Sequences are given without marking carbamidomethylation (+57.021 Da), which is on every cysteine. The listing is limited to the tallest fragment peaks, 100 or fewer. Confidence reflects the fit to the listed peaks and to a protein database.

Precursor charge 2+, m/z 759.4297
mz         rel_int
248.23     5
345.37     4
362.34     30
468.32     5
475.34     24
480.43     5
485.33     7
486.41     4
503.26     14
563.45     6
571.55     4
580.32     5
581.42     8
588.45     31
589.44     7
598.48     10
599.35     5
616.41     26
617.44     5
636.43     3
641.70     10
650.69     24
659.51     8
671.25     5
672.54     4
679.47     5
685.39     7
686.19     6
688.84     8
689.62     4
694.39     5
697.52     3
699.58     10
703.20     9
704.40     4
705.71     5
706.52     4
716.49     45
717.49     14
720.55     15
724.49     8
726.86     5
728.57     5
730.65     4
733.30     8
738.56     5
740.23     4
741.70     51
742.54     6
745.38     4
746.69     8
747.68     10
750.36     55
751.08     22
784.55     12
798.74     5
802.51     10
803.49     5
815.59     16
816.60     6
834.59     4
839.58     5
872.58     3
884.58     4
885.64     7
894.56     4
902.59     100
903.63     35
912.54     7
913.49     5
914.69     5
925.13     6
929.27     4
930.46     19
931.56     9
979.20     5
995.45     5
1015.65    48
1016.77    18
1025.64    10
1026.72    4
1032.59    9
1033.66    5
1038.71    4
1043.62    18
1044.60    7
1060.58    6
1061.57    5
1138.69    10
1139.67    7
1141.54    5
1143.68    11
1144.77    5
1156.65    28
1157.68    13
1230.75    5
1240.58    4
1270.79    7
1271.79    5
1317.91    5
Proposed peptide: ISSSQISVQLLNTK (99%)
Molecular formula: C65H116N18O23
Calculated mass: 1516.8461 Da
Bonds covered: 11 of 13
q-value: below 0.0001
Order taken from the database: T13-K14
Peak labels:
248.23  y2
362.34  y3
475.34  y4
588.45  y5
716.49  y6
815.59  y7
902.59  y8
1015.65  y9
1143.68  y10
1230.75  y11
703.20  y13 2+
503.26  b5
616.41  b6
802.51  b8
930.46  b9
1043.62  b10
1156.65  b11
1270.79  b12
884.58  y8-H2O
885.64  y8-NH3
485.33  b5-H2O
598.48  b6-H2O
685.39  b7-H2O
784.55  b8-H2O
912.54  b9-H2O
1025.64  b10-H2O
1138.69  b11-H2O
750.36  prec-H2O 2+
589.44  y5 iso1
617.44  b6 iso1
717.49  y6 iso1
803.49  b8 iso1
816.60  y7 iso1
903.63  y8 iso1
931.56  b9 iso1
1016.77  y9 iso1
1044.60  b10 iso1
1144.77  y10 iso1
1157.68  b11 iso1
1271.79  b12 iso1

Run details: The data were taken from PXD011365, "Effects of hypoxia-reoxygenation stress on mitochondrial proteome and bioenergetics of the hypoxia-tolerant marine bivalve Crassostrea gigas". Derived from Magallana gigas. Recorded for this sample: material: gill mitochondria; extract: phosphoprotein-enriched mitochondrial proteins. Digestion enzyme: trypsin. MS2 resolution: low (0.5 m/z tolerance).